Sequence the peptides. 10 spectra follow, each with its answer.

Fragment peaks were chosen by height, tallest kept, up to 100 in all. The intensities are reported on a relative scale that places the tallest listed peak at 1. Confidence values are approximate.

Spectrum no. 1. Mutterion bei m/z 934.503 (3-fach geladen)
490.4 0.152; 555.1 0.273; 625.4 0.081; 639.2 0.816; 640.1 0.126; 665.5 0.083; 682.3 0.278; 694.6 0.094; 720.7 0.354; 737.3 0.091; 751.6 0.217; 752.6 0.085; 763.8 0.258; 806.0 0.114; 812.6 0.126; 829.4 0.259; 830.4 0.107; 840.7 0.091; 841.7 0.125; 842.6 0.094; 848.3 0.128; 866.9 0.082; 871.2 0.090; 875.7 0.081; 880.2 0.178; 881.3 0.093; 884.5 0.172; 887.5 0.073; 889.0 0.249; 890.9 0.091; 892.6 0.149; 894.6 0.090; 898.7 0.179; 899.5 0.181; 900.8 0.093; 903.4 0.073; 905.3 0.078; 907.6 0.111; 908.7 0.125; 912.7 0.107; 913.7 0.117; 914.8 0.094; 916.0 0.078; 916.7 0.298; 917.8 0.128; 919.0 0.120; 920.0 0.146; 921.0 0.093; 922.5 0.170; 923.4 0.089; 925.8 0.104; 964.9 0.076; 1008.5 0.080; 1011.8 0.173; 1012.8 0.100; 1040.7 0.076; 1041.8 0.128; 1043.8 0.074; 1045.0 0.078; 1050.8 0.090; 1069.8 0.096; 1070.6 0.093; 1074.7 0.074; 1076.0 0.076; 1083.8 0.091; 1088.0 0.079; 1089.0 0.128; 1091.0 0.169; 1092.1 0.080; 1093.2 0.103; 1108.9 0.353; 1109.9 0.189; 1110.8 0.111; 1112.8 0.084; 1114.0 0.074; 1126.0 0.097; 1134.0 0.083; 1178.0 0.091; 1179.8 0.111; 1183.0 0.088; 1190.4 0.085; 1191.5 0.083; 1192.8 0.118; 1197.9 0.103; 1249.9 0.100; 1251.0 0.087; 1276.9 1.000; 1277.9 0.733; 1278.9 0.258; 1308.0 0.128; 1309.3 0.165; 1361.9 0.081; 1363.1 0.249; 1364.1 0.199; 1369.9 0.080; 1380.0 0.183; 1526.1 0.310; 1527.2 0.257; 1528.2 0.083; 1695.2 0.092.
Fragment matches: y10 2+ (555.1) | y12 2+ (639.2) | b15 2+ (682.3) | y13 2+ (720.7) | y7 (751.6) | y7 iso1 (752.6) | b16 2+ (763.8) | b9-NH3 (875.7) | y8 (898.7) | y9 (1011.8) | y9 iso1 (1012.8) | b11 (1050.8) | b22 2+ (1074.7) | y10 (1108.9) | y10 iso1 (1109.9) | y22 2+ (1126.0) | y11 (1179.8) | b14 (1249.9) | b14 iso1 (1251.0) | y12 (1276.9) | y12 iso1 (1277.9) | b15 (1363.1) | b15 iso1 (1364.1) | b16 (1526.1) | b16 iso1 (1527.2)
What it could be:
  GQPGVIINLASAAGLYPAPLM(ox)PIYSGSK 99%
Modifications: oxidation on M21; Explained intensity: 44%; Measured neutral mass: 2800.487 Da

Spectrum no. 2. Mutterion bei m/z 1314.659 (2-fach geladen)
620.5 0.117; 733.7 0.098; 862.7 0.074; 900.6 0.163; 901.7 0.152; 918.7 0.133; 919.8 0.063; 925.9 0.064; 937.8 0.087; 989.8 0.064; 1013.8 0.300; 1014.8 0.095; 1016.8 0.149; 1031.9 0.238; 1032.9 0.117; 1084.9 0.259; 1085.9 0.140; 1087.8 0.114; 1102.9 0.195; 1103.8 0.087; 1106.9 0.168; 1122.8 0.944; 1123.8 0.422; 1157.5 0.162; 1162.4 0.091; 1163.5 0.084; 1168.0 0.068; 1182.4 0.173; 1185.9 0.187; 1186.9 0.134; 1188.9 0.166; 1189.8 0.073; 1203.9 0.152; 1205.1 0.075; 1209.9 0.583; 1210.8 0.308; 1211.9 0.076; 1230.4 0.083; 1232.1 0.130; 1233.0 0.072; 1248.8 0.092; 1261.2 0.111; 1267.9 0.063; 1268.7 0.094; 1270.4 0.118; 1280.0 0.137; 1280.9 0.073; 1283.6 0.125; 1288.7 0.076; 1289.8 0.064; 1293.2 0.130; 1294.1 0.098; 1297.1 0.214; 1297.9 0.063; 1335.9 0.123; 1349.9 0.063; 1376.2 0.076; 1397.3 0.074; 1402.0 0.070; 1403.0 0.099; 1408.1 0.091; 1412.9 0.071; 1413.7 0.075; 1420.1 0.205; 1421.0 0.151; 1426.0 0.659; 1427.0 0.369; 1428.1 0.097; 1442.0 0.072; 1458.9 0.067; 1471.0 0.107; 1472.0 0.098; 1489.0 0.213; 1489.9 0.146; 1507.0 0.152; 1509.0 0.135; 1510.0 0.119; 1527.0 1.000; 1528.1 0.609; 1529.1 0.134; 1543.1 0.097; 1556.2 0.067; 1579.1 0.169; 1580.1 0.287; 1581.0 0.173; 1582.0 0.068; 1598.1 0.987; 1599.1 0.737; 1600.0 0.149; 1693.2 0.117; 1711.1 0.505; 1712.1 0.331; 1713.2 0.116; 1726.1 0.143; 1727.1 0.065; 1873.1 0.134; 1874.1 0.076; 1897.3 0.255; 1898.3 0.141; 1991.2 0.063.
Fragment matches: y6 (620.5) | y7 (733.7) | y8 (862.7) | b7-H2O (900.6) | b7 (918.7) | b7 iso1 (919.8) | b8 (1031.9) | b8 iso1 (1032.9) | b9-H2O (1084.9) | b9 (1102.9) | b9 iso1 (1103.8) | y10 (1122.8) | y10 iso1 (1123.8) | b10-H2O (1185.9) | b10 (1203.9) | b10 iso1 (1205.1) | y11 (1209.9) | y11 iso1 (1210.8) | b12-H2O (1402.0) | b12-NH3 (1403.0) | b12 (1420.1) | b12 iso1 (1421.0) | y13 (1426.0) | y13 iso1 (1427.0) | b13-H2O (1489.0) | b13-H2O iso1 (1489.9) | b13 (1507.0) | y14-H2O (1509.0) | y14-H2O iso1 (1510.0) | y14 (1527.0) | y14 iso1 (1528.1) | y15 (1598.1) | y15 iso1 (1599.1) | y16 (1711.1) | y16 iso1 (1712.1) | y17 (1897.3) | y17 iso1 (1898.3) | b17-H2O (1991.2)
What it could be:
  LFTIEQWLATDTSPYELSATVDK 90%
Modifications: none; Explained intensity: 62%; Taxon: Selaginella moellendorffii; Measured neutral mass: 2627.303 Da

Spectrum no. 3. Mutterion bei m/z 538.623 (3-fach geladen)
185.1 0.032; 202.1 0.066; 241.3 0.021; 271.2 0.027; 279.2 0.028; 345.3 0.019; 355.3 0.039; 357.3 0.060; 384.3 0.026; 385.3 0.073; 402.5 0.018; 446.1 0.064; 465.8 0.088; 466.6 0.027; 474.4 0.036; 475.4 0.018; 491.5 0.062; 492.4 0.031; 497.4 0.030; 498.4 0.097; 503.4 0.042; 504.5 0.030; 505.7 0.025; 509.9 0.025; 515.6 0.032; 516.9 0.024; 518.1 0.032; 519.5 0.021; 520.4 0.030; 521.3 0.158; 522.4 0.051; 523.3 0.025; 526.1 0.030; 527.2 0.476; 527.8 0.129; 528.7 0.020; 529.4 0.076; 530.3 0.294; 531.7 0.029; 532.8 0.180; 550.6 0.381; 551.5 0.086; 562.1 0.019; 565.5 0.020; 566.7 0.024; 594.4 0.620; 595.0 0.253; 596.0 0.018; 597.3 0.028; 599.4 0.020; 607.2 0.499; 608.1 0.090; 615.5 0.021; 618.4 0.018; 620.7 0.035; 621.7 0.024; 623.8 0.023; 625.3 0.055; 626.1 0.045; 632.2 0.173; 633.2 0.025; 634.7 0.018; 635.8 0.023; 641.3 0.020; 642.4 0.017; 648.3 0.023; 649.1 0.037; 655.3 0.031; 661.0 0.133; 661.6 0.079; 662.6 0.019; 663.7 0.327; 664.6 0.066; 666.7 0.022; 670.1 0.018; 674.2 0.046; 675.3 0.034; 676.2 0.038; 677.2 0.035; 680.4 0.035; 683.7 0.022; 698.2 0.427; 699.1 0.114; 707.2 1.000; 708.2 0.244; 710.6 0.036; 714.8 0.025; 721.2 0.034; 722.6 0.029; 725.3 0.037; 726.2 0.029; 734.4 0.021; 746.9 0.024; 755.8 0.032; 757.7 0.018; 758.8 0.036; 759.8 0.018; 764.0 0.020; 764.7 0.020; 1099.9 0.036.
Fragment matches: b2 (202.1) | y12-H2O 3+ (465.8) | b5-NH3 (498.4) | precursor-H2O 3+ (532.8) | y9 2+ (550.6) | b6-H2O (594.4) | y5 (597.3) | y10 2+ (607.2) | y11 2+ (663.7) | y12 2+ (707.2) | y6 (710.6)
What it could be:
  SNSLIPYELDHVVK 99%
Modifications: none; Explained intensity: 40%; Measured neutral mass: 1612.847 Da

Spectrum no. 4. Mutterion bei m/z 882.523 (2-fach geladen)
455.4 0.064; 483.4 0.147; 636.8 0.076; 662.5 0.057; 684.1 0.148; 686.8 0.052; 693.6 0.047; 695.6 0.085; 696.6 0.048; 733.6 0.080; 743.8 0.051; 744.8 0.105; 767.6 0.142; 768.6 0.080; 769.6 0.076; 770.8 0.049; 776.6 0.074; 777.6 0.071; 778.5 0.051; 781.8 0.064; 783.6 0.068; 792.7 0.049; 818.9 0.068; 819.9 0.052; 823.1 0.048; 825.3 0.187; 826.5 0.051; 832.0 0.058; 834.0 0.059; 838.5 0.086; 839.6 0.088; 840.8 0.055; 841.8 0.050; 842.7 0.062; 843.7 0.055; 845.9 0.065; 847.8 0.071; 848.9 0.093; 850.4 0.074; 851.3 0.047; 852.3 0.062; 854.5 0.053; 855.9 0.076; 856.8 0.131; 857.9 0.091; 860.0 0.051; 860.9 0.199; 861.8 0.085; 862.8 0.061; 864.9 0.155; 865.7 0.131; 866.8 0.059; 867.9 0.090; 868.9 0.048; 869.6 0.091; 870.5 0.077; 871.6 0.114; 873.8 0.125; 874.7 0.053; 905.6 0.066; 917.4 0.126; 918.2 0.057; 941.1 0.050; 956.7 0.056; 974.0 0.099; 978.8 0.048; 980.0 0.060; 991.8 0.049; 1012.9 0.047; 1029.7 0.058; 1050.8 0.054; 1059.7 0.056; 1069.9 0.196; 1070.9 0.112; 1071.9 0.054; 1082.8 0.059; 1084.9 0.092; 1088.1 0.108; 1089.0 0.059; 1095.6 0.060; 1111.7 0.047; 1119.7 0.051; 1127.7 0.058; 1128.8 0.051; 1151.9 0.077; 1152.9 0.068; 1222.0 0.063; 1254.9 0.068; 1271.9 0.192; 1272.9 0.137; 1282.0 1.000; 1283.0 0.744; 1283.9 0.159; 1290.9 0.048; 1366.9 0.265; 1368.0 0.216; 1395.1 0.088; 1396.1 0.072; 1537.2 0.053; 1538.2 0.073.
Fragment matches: b5 (483.4) | b7 (695.6) | b7 iso1 (696.6) | y14 2+ (733.6) | y6 (743.8) | b9-NH3 (792.7) | y7 (856.8) | y7 iso1 (857.9) | precursor-H2O 2+ (873.8) | y9 (1012.9) | y10 (1069.9) | y10 iso1 (1070.9) | y12 (1282.0) | y12 iso1 (1283.0) | y13 (1395.1) | y13 iso1 (1396.1) | y15 (1537.2)
What it could be:
  KVAALPDGGVLLLENVR 99%
Modifications: none; Explained intensity: 32%; Measured neutral mass: 1763.031 Da

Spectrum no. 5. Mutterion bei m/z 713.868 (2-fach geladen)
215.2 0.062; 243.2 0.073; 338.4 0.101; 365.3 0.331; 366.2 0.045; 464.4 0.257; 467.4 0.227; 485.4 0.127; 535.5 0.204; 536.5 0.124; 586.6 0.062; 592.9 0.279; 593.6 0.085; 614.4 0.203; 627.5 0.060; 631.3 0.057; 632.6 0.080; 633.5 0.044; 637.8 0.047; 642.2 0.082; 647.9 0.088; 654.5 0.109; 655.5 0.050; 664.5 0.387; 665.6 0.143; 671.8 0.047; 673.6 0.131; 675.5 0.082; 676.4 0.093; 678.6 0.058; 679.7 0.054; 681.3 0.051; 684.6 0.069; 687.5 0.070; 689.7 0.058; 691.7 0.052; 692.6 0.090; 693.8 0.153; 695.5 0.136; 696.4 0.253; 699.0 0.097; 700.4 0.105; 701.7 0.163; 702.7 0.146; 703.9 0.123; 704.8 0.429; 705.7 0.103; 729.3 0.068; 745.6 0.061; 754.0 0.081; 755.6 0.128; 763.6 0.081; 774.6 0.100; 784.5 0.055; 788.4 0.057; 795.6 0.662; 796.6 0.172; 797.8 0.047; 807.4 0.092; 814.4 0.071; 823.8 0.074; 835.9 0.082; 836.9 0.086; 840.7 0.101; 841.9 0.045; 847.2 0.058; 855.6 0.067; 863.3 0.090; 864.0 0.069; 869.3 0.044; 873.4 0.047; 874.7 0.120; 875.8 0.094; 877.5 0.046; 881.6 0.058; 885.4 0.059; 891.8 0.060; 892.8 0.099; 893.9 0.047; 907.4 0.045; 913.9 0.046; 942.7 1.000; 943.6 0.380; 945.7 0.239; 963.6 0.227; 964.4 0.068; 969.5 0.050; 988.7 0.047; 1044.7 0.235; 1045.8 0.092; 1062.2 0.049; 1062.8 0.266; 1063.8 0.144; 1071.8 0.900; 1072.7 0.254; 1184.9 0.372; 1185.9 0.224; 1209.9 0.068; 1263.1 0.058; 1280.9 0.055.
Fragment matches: a2 (215.2) | b2 (243.2) | b3-H2O (338.4) | y3 (365.3) | y3 iso1 (366.2) | y4 (464.4) | b4-H2O (467.4) | b4 (485.4) | y5 (535.5) | y10 2+ (592.9) | b5-H2O (614.4) | b5 (632.6) | y6 (664.5) | y6 iso1 (665.6) | precursor-H2O 2+ (704.8) | b6-H2O (745.6) | b6 (763.6) | y7 (795.6) | y7 iso1 (796.6) | b7-H2O (874.7) | y8 (942.7) | y8 iso1 (943.6) | b8-H2O (945.7) | b8 (963.6) | b8 iso1 (964.4) | b9-H2O (1044.7) | b9-H2O iso1 (1045.8) | b9 (1062.8) | b9 iso1 (1063.8) | y9 (1071.8) | y9 iso1 (1072.7) | y10 (1184.9) | y10 iso1 (1185.9) | b10 (1209.9)
What it could be:
  EIIEFMEAVFAK 99%
Modifications: none; Explained intensity: 62%; Measured neutral mass: 1425.721 Da

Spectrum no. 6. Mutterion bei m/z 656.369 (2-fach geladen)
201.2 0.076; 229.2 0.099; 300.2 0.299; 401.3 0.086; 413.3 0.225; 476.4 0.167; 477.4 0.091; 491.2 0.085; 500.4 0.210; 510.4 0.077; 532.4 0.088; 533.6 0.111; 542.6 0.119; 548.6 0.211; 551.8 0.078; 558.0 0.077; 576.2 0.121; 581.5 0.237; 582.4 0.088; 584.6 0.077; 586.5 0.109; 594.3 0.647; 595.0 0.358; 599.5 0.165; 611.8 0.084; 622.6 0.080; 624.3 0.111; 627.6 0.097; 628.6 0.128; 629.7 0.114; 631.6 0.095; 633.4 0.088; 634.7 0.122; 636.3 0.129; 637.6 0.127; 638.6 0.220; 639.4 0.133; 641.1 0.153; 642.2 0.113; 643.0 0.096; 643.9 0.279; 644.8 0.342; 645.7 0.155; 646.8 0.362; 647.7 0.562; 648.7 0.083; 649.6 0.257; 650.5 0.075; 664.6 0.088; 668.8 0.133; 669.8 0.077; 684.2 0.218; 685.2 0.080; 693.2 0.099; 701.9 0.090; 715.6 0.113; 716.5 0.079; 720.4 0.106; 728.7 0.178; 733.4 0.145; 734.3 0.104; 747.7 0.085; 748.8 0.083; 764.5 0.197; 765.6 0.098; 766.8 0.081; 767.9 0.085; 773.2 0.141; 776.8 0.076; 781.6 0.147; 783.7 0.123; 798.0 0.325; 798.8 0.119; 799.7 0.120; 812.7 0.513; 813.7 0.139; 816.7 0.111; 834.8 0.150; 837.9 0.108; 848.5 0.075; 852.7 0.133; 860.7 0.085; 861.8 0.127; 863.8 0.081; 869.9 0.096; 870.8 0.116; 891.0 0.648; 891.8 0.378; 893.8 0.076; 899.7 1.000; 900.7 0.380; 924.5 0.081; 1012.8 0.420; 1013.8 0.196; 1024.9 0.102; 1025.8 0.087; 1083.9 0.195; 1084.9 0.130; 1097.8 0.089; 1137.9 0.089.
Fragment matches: a2 (201.2) | b2 (229.2) | b3 (300.2) | y3 (401.3) | b4 (413.3) | b5 (500.4) | y9 2+ (542.6) | y4 (548.6) | precursor-H2O 2+ (647.7) | y5 (649.6) | y5 iso1 (650.5) | b7 (764.5) | b7 iso1 (765.6) | y6 (812.7) | y6 iso1 (813.7) | b8-H2O (893.8) | y7 (899.7) | y7 iso1 (900.7) | y8 (1012.8) | y8 iso1 (1013.8) | y9 (1083.9) | y9 iso1 (1084.9) | b10 (1137.9)
What it could be:
  DLALSYTFILR 99%
Modifications: none; Explained intensity: 34%; Measured neutral mass: 1310.723 Da

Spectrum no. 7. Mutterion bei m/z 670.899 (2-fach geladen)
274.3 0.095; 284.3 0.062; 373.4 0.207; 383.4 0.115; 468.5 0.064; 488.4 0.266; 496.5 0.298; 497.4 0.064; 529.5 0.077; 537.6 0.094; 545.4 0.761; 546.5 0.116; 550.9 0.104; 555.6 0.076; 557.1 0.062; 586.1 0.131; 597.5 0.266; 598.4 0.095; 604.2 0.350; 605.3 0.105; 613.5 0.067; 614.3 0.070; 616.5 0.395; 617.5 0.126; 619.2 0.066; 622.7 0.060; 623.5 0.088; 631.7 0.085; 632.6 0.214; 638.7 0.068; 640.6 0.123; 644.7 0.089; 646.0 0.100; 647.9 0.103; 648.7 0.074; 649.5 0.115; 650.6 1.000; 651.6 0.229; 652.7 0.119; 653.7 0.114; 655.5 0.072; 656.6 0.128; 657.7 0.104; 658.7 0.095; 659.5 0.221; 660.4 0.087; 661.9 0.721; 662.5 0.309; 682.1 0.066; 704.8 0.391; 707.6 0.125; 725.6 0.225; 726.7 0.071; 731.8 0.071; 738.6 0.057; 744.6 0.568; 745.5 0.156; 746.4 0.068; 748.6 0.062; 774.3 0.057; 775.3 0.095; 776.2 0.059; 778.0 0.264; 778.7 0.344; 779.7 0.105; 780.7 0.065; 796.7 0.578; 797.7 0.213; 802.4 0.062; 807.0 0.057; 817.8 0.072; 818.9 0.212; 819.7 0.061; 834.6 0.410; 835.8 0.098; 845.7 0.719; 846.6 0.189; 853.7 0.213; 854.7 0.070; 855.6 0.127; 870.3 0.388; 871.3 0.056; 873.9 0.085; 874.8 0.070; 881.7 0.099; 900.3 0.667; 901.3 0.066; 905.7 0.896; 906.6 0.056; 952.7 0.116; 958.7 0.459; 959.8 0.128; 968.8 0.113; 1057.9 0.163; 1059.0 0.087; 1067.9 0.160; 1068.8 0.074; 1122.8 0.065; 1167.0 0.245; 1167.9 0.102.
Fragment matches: y2 (274.3) | b3 (284.3) | y3 (373.4) | b4 (383.4) | a5 (468.5) | y4 (488.4) | b5 (496.5) | b5 iso1 (497.4) | y11 2+ (529.5) | y5 (545.4) | y5 iso1 (546.5) | y12 2+ (586.1) | b6 (597.5) | b6 iso1 (598.4) | y6 (616.5) | y6 iso1 (617.5) | a7 (640.6) | b7-H2O (650.6) | b7-H2O iso1 (651.6) | y7-H2O (655.5) | precursor-H2O 2+ (661.9) | b8-H2O (707.6) | b8 (725.6) | b8 iso1 (726.7) | y8 (744.6) | y8 iso1 (745.5) | b9-H2O (778.7) | b9-H2O iso1 (779.7) | b9 (796.7) | b9 iso1 (797.7) | y9 (845.7) | y9 iso1 (846.6) | b10 (853.7) | b10 iso1 (854.7) | y10 (958.7) | y10 iso1 (959.8) | b11 (968.8) | y11 (1057.9) | y11 iso1 (1059.0) | b12 (1067.9) | b12 iso1 (1068.8)
What it could be:
  GLIVLTAGAGDVVR 99%
Modifications: none; Explained intensity: 54%; Measured neutral mass: 1339.783 Da

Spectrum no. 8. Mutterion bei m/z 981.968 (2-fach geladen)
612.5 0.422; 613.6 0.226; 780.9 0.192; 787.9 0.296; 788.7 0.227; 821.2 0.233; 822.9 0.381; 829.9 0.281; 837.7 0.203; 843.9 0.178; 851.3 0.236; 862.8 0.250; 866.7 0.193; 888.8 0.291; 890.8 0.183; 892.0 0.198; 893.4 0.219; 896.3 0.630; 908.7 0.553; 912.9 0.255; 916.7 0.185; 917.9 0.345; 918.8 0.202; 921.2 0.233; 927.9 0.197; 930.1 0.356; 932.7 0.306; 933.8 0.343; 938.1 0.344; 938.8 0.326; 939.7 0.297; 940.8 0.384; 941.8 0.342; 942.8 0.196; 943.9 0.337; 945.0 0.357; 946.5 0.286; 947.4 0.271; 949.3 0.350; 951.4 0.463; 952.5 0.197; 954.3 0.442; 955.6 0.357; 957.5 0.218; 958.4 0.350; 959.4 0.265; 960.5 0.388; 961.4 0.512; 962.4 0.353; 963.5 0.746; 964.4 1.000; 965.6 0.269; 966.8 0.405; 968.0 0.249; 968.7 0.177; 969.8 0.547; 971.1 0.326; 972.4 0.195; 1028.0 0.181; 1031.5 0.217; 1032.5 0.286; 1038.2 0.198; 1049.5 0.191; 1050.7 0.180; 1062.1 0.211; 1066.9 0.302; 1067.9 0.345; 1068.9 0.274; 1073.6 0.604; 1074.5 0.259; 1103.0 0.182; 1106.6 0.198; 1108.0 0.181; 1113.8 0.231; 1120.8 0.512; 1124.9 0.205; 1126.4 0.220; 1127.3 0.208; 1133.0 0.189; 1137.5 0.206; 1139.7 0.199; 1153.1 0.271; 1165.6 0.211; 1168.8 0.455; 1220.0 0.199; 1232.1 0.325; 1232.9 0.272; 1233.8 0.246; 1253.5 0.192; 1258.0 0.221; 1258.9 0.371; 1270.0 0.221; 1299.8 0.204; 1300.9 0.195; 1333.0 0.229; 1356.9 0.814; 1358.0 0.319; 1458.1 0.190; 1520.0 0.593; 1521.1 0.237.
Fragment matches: y9 (837.7) | y18 2+ (908.7) | y11 (1067.9) | y11 iso1 (1068.9) | y12 (1168.8) | y13 (1299.8) | y13 iso1 (1300.9) | y14 (1356.9) | y14 iso1 (1358.0) | y15 (1520.0) | y15 iso1 (1521.1)
What it could be:
  FPQAYGMTETTGLGFGASK 90%
Modifications: none; Explained intensity: 14%; Taxon: Selaginella moellendorffii; Measured neutral mass: 1961.921 Da

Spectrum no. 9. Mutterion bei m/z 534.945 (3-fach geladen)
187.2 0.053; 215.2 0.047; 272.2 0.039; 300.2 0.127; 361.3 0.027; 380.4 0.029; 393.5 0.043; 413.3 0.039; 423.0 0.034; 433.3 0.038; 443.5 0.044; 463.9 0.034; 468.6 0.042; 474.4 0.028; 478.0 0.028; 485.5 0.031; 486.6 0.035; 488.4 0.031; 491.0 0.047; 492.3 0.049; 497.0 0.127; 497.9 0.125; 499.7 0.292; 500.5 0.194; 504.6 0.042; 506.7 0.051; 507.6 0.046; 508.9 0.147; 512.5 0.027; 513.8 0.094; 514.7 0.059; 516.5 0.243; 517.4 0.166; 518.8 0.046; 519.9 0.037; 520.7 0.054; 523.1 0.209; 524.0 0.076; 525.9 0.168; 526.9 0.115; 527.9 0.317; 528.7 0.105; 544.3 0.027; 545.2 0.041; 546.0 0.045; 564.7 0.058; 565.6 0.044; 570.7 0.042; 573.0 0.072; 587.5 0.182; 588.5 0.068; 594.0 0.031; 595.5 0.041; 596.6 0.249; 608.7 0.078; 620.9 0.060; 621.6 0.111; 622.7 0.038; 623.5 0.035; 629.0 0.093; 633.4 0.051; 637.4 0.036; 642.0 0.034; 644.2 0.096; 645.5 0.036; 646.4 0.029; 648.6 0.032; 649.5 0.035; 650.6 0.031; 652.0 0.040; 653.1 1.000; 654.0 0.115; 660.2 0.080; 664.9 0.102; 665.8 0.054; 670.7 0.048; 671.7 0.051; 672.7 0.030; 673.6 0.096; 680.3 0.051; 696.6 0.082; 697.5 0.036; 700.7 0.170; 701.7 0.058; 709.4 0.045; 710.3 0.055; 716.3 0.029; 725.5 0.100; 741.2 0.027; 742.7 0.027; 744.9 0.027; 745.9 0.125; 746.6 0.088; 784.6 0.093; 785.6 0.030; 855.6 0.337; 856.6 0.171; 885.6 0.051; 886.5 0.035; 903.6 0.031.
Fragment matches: b10 2+ (508.9) | y6 (516.5) | y7 (587.5) | y7 iso1 (588.5) | y15 2+ (673.6) | y8 or b15 2+ (700.7) | b9 (903.6)
What it could be:
  QEMEAAVGSLAGAIAGK 90%
Modifications: none; Explained intensity: 11%; Taxon: Selaginella moellendorffii; Measured neutral mass: 1601.813 Da

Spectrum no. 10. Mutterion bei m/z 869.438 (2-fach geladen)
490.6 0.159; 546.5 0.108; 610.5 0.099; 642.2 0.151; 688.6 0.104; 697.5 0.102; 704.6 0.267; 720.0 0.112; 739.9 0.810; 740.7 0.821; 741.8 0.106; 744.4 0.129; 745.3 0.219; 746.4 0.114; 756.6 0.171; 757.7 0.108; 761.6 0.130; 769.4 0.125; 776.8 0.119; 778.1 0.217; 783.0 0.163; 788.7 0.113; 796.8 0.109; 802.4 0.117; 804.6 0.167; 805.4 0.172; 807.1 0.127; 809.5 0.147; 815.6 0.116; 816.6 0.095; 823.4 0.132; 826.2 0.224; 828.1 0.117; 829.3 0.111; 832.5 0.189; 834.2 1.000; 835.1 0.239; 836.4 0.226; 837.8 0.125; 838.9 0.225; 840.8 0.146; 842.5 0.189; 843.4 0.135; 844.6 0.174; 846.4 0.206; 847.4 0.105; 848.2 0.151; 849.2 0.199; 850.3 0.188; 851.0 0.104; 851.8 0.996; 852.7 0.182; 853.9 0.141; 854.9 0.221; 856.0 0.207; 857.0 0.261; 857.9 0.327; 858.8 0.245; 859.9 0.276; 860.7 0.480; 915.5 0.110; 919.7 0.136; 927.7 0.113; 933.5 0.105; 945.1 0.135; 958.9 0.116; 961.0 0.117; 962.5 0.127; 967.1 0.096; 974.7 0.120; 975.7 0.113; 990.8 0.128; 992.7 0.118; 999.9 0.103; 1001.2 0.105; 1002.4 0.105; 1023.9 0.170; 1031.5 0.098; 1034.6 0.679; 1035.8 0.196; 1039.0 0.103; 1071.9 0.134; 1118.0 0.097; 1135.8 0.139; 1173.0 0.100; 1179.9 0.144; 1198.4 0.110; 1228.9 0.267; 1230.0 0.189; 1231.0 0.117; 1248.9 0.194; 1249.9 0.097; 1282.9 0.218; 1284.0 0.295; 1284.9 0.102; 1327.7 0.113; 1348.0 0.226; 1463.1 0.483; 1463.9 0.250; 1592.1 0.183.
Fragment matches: y4 (490.6) | y6 (704.6) | b7 (756.6) | b7 iso1 (757.7) | precursor-H2O 2+ (860.7) | b8 (919.7) | b9 (1034.6) | b9 iso1 (1035.8) | b10 (1135.8) | b11 (1248.9) | b11 iso1 (1249.9) | b12 (1348.0) | b13 (1463.1) | b13 iso1 (1463.9) | b14 (1592.1)
What it could be:
  RATGQELYDTLVDEK 90%
Modifications: none; Explained intensity: 19%; Taxon: Selaginella moellendorffii; Measured neutral mass: 1736.861 Da

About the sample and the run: The material is from Selaginella moellendorffii. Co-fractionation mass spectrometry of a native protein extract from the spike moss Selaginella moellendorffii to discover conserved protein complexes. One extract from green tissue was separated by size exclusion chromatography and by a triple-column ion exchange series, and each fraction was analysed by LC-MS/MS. The proteins were cleaved with trypsin. Acquisition was done on Orbitrap Fusion Lumos. Expect fragment mass errors of up to 0.5 m/z.